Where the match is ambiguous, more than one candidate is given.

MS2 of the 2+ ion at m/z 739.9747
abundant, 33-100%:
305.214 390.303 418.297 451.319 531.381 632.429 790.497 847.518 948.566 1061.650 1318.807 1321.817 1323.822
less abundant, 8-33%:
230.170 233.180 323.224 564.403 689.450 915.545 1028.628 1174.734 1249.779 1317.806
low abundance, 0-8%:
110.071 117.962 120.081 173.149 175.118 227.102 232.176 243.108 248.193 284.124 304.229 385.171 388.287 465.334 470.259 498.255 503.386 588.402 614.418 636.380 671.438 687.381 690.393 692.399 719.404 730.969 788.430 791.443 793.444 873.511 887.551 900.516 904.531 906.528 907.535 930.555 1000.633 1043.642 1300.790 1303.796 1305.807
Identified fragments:
| m/z | ion |
|---|---|
| 227.10 | int PE |
| 284.12 | int GPE |
| 305.21 | whole tag |
| 385.17 | int TGPE |
| 390.30 | a1 |
| 418.30 | b1 |
| 451.32 | y1 |
| 503.39 | a2 |
| 531.38 | b2 |
| 564.40 | y2 |
| 614.42 | b3-18 |
| 632.43 | b3 |
| 671.44 | b4-18 |
| 689.45 | b4 |
| 730.97 | parent-18^2 |
| 790.50 | y4 |
| 847.52 | y5 |
| 887.55 | a6 |
| 915.55 | b6 |
| 930.56 | y6-18 |
| 948.57 | y6 |
| 1000.63 | a7 |
| 1028.63 | b7 |
| 1043.64 | y7-18 |
| 1061.65 | y7 |
Best hit: (+304.21)-IITGPEIK(+304.21)
Confidence: very strong
Mods: a TMTpro tag on the N-terminus and a TMTpro tag on K8 | Molecular formula: C56[13C]14H121N11[15N]4O18 | Theoretical neutral mass: 1477.9365 Da | Matched intensity: 66% | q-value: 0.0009 | Species: Homo sapiens | Order taken from the database: P5-E6

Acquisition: Derived from Homo sapiens. Digestion protease: trypsin. Spectra were recorded on Orbitrap Exploris 480 using HCD fragmentation.